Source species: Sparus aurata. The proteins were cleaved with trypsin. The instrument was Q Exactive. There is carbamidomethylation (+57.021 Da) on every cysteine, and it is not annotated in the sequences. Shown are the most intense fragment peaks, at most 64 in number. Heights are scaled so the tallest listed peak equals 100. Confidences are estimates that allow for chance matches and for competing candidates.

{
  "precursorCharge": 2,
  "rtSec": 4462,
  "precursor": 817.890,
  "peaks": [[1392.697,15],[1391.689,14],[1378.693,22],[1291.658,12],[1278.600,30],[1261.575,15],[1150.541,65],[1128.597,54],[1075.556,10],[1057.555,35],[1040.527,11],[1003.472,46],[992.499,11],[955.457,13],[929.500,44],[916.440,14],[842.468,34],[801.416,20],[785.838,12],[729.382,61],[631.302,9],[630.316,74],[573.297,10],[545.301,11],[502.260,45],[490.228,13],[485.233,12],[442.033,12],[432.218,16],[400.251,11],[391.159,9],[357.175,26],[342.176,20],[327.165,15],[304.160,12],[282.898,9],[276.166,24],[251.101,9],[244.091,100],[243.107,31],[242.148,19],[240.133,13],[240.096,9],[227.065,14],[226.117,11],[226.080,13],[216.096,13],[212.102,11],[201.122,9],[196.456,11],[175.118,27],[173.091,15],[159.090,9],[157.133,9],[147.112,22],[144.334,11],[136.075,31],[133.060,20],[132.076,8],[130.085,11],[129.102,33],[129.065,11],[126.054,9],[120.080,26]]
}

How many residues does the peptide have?
The peptide is 13 residues long.

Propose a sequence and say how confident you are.
DQLQFSDQQLQER - 99%

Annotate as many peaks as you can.
120.080: immonium F | 175.118: y1 | 216.096: a2 | 226.080: b2-H2O | 227.065: b2-NH3 | 244.091: b2 | 304.160: y2 | 357.175: b3 | 432.218: y3 | 485.233: b4 | 545.301: y4 | 801.416: y6 | 916.440: y7 | 1003.472: y8 | 1150.541: y9 | 1261.575: y10-NH3 | 1278.600: y10 | 1391.689: y11 | 1392.697: y11 isotope

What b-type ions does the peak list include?
b2, b3 and b4.